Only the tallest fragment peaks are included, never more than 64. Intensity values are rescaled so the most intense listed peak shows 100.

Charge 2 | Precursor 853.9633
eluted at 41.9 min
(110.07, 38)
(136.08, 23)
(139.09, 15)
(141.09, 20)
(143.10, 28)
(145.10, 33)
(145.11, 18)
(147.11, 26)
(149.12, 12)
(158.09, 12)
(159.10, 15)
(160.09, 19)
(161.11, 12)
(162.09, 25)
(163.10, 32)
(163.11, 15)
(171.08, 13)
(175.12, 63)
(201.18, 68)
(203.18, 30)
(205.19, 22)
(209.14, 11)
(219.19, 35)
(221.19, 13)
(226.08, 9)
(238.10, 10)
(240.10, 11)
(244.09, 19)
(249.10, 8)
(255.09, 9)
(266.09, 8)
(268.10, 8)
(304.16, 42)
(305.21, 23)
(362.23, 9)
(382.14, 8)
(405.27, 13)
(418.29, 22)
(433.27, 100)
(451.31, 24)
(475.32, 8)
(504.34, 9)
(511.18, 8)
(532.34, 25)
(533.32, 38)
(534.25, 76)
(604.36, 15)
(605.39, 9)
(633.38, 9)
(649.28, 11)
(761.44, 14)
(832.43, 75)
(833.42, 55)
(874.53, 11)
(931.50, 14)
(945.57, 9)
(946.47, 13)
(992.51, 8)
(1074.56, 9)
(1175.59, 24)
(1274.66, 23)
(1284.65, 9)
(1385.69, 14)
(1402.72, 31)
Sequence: [+304.2054]-QVTQLAIDTEER
Match probability: 0.99
Lower-ranked matches: n/a
Monoisotopic mass: 1705.9153 Da
Mass error: -1.9 ppm
Matched intensity: 33%
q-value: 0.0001
Taxon: Homo sapiens
Peaks accounted for: 175.12 (y1) | 304.16 (y2) | 534.25 (y4) | 649.28 (y5) | 946.47 (y8) | 1074.56 (y9) | 1175.59 (y10) | 1274.66 (y11) | 433.27 (b1) | 532.34 (b2) | 633.38 (b3) | 761.44 (b4) | 874.53 (b5) | 945.57 (b6) | 158.09 (y1-NH3) | 405.27 (a1) | 504.34 (a2) | 605.39 (a3)

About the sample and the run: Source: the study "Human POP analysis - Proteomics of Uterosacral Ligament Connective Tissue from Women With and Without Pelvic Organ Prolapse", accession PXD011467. Species sampled: Homo sapiens. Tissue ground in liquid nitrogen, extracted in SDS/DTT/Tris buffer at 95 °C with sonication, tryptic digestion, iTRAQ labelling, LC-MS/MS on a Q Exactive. Conditions of this sample: material: uterosacral ligament connective tissue. Protein digestion was performed with trypsin. Spectra from Q Exactive.